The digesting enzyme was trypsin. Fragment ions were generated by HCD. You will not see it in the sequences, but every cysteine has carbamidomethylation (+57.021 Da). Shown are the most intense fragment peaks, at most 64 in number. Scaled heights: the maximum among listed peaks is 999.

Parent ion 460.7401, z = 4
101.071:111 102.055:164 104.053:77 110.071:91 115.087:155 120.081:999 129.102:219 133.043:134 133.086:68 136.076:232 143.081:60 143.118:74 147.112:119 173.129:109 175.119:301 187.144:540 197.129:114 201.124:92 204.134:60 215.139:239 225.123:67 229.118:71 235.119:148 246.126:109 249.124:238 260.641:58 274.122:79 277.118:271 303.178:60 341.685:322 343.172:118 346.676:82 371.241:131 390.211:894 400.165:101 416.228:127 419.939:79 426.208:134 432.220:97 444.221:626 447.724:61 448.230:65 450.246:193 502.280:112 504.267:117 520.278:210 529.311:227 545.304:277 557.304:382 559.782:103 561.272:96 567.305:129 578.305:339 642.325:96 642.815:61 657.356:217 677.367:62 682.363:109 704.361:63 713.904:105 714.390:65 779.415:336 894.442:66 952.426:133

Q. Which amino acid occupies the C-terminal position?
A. Arginine, written R.

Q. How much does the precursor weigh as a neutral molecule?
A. The neutral mass is 1838.931 Da, from (m/z − 1.00728) × 4.

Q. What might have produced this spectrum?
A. RGETIFEIDPHLQER
Match probability: 99%

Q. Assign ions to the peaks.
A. imm(F) 120.081, y6²⁺ 390.211, b4 444.221, int. TI-CO 187.144, b5 557.304, y6 779.415, y5²⁺ 341.685, y1 175.119, y4 545.304, int. FE 277.118, int. TI 215.139, int. FE-CO 249.124, a5 529.311, imm(E) 102.055, int. PH 235.119, b4-H2O 426.208, a4 416.228, b3 343.172, y8²⁺ 504.267, int. TI-H2O 197.129, imm(Q) 101.071, y5 682.363, y9-H2O²⁺ 559.782, y3 432.220, y10²⁺ 642.325, int. ID-CO 201.124, imm(H) 110.071, int. ID 229.118, y7 894.442, y7²⁺ isotope 448.230, y7²⁺ 447.724

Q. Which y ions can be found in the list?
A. y1, y3, y4, y5, y6, y7, y8 and y10.

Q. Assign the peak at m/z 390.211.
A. m/z 390.211 is identified as y6²⁺, representing the last 6 residues (PHLQER), charge 2+.